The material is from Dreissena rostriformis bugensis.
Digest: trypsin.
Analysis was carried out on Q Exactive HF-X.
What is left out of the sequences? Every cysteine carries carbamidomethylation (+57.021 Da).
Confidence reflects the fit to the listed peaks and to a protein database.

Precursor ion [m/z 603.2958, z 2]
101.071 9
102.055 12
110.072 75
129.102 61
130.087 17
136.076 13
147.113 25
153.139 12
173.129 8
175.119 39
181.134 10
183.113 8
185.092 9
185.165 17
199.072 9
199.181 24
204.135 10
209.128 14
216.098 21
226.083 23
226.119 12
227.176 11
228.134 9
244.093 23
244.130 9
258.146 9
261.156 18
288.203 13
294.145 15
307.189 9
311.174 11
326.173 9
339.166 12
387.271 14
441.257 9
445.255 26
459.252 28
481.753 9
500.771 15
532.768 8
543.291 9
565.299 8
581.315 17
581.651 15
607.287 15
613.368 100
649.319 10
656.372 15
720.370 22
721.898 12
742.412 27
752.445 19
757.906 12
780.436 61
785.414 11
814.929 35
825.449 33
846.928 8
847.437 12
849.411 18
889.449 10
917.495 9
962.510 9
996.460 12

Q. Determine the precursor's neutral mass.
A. Multiplying (m/z − 1.00728) by 2 gives a neutral mass of 1204.577 Da.

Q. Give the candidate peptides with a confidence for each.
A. ENLELM[+15.9949]AQNK [0.99]

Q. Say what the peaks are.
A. 101.071 -> imm(Q), 102.055 -> a1, 129.102 -> y1-H2O, 130.087 -> y1-NH3, 147.113 -> y1, 216.098 -> a2, 226.083 -> b2-H2O, 244.093 -> b2, 244.130 -> y2-NH3, 261.156 -> y2, 339.166 -> b3-H2O, 481.753 -> y8 2+, 543.291 -> y5-CH4SO, 607.287 -> y5, 656.372 -> y6-CH4SO, 720.370 -> y6, 785.414 -> y7-CH4SO, 849.411 -> y7
Likely co-fragmented peptide: INGRPIEHM[+15.9949]EPEVLR (3+, m/z 602.65): 175.119 -> y1, 228.134 -> b2, 288.203 -> y2, 387.271 -> y3, 441.257 -> b4, 613.368 -> y5, 742.412 -> y6, 780.436 -> b7, 889.449 -> y7, 917.495 -> b8